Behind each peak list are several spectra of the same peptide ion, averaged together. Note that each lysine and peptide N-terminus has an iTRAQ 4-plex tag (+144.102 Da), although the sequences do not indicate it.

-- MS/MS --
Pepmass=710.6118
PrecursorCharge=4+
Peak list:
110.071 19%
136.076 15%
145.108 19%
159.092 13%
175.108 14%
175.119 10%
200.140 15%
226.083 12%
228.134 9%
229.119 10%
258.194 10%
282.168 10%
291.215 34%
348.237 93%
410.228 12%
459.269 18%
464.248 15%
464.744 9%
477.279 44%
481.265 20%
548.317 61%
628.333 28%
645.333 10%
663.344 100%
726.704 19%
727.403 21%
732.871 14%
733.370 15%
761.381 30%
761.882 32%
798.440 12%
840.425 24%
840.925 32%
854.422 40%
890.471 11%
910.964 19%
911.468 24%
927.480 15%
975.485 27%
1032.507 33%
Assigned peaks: 291.215 y1, 348.237 y2, 477.279 y3, 548.317 y4, 663.344 y5, 890.471 y7, 282.168 b1, 410.228 b2, 481.265 b3, 628.333 b4, 727.403 b5, 798.440 b6, 927.480 b7, 464.248 b7++, 732.871 b12++, 761.381 b13++, 854.422 b14++, 910.964 b15++, 975.485 b16++, 1032.507 b17++, 459.269 y3-H2O, 645.333 y5-H2O, 200.140 int(NI-CO), 228.134 int(NI), 229.119 int(ID), 110.071 imm(H), 159.092 imm(W), 145.108 tag ion, 464.744 b7++ isotope, 733.370 b12++ isotope, 761.882 b13++ isotope, 911.468 b15++ isotope
Best candidate: HQAFVAELASHEGWLENIDAEGK, 0.99
Modifications: only the fixed ones
Monoisotopic mass: 2838.4180 Da
Explained intensity: 86%
Backbone bonds with an ion: 18 of 22
Order taken from the database: L8-E12

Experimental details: The biological source of the sample is Plasmodium falciparum. Method used for fragmentation: HCD.